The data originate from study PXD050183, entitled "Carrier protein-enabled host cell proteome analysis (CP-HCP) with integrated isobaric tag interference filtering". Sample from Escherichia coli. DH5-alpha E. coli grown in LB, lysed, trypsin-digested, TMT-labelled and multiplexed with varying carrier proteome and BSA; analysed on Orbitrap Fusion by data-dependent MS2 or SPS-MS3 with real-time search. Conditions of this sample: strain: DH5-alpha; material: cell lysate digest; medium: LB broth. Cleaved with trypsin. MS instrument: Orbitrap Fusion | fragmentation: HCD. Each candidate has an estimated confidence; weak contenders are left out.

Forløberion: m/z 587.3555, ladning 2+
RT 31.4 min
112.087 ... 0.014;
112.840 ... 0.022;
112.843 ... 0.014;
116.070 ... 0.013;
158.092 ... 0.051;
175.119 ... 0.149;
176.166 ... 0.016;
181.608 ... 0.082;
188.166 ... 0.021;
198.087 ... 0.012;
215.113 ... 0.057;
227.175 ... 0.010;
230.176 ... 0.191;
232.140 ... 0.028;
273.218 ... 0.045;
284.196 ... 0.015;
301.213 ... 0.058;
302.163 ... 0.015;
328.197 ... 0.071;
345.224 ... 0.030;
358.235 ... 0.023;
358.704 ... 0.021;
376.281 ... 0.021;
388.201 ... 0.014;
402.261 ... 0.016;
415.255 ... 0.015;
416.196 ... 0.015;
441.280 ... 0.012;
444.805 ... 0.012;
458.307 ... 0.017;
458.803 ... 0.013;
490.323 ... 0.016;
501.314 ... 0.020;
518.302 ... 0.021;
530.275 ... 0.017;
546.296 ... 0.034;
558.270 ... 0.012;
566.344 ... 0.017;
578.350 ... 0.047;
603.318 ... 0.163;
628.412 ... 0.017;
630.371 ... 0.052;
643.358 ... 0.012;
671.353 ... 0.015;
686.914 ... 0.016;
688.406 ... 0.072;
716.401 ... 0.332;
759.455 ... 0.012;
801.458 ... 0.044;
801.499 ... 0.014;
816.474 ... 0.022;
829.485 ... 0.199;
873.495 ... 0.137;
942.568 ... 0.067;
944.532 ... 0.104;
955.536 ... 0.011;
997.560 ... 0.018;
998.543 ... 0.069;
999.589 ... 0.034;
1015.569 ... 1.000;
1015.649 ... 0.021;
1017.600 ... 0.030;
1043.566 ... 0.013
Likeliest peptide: [TMT6plex]-AGGMGLILGR
Certainty: 0.99
Modified residues: a TMT 6/10/11-plex tag on the N-terminus
Share of listed intensity explained: 45%
Bond coverage: 9 of 9
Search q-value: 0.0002
Neutral mass: 1172.696 Da
Assigned peaks:
175.119	y1
232.140	y2
345.224	y3
458.307	y4
628.412	y6
759.455	y7
816.474	y8
873.495	y9
301.213	b1
358.235	b2
415.255	b3
546.296	b4
603.318	b5
716.401	b6
829.485	b7
942.568	b8
999.589	b9
158.092	y1-17
215.113	y2-17
328.197	y3-17
441.280	y4-17
688.406	a6
578.350	prec-18(2+)
227.175	internal-LI
284.196	internal-GLI
112.087	Imm-R-17